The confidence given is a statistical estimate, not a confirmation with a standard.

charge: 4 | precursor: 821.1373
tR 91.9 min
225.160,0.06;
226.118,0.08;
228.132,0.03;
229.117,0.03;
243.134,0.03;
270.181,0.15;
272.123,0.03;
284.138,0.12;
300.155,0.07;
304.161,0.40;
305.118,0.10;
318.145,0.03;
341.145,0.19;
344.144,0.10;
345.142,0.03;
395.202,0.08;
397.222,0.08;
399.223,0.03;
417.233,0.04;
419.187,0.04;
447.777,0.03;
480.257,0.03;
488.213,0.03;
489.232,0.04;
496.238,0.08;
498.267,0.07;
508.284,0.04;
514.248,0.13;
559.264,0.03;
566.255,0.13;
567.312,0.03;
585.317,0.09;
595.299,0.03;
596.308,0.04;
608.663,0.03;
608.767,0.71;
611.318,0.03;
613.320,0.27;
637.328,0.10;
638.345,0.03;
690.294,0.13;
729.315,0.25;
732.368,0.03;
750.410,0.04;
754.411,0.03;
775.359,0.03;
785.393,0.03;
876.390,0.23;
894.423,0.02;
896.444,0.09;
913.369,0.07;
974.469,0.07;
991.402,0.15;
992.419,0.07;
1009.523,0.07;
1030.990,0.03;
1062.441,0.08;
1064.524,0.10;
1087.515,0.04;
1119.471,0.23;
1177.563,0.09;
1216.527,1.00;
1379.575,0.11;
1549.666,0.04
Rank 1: GLVEDVPWITSFTSAEGLYPGADFYFDER (confidence 99%)
Monoisotopic mass: 3280.5241 Da; Mass error: -1.2 ppm; Intensity explained: 78%; Bond coverage: 17 of 28; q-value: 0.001; Organism: Psylliodes chrysocephalus; Measured neutral mass: 3280.520 Da; Order not shown by the fragments: G1-V3, P7-W8, T10-E16, G17-L18, E28-R29
Peak labels: 226.118: int PGA, 229.117: int VE, 270.181: b3, 284.138: int PW, 300.155: int EGL, 304.161: y2, 318.145: int YPG, 341.145: int PGAD, 344.144: int VED, 397.222: int PWI, 399.223: b4, 419.187: y3, 488.213: int PGADF, 496.238: b5-H2O, 498.267: int PWIT, 514.248: b5, 566.255: y4, 595.299: b6-H2O, 608.767: y10++, 613.320: b6, 690.294: y11++, 729.315: y5, 732.368: int PWITSF, 775.359: y13++, 876.390: y6, 896.444: b8, 991.402: y7, 1009.523: b9, 1062.441: y8, 1119.471: y9, 1216.527: y10, 1379.575: y11, 1549.666: y13

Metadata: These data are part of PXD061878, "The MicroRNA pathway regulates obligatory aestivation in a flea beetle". In terms of species, the sample is from Psylliodes chrysocephalus. Experimental condition: material: whole body, adult females (pool of 4). Protease for the digest: trypsin. The spectra come from Q Exactive, and fragmentation was by HCD.